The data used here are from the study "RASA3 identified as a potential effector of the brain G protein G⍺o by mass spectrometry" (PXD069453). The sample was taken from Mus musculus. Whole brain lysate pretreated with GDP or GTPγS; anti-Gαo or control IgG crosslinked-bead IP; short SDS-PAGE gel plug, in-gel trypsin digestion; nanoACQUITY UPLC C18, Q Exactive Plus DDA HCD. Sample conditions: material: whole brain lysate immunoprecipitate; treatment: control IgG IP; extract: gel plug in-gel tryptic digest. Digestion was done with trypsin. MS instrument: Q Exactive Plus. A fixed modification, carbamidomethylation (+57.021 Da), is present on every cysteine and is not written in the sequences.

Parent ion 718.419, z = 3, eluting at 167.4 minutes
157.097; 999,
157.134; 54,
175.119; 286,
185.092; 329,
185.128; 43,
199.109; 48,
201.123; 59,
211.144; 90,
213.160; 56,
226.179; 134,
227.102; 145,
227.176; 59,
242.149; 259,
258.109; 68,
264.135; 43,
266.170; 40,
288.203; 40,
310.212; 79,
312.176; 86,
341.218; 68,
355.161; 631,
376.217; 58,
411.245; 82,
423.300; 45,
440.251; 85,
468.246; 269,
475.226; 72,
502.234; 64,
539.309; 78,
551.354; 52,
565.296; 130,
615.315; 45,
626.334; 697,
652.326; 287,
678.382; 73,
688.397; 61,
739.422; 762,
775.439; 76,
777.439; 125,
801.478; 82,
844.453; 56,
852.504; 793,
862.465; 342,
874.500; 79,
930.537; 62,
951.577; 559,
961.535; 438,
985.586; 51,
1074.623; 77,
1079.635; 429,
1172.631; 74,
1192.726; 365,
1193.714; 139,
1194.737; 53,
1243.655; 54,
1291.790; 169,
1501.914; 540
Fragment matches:
175.119: y1 +R
312.176: y2 +H
411.245: y3 +V
539.309: y4 +Q
626.334: y5 +S
739.422: y6 +L
852.504: y7 +L
951.577: y8 +V
1079.635: y9 +Q
1192.726: y10 +L
1291.790: y11 +V
1501.914: y13 +PI
185.092: b2 +SP
652.326: b6
862.465: b8 +PI
961.535: b9 +V
1074.623: b10 +L
264.135: b3-18
844.453: b8-18
157.097: a2
199.109: internal-PE-28
201.123: internal-LS
211.144: internal-LP
213.160: internal-IV
227.102: internal-PE
227.176: internal-LL
242.149: internal-QL
258.109: internal-EQ
310.212: internal-PIV
341.218: internal-VLQ
355.161: internal-PEQ
423.300: internal-LPIV
468.246: internal-PEQL
551.354: internal-PIVLQ
565.296: internal-PPEQL
678.382: internal-PEQLPI
Call: SPPEQLPIVLQVLLSQVHR
Confidence: very strong, 99%
Other candidates: none close
PTMs: none
Theoretical neutral mass: 2152.2368 Da
Bonds covered: 13 of 18
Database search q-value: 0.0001
From protein: Regulatory-associated protein of mTOR (Rptor, Q8K4Q0)
Taxon: Mus musculus
Observed mass: 2152.235 Da
Residues the ladder does not order: S1-P2, P3-L6, P7-I8
Probable co-eluting peptide: MADAIILAIAGGQELLAQTQK, 3+, precursor 719.06. Ions: y3 376.217, b5 502.234, b6 615.315, y6 688.397, y7 801.478, y11 1172.631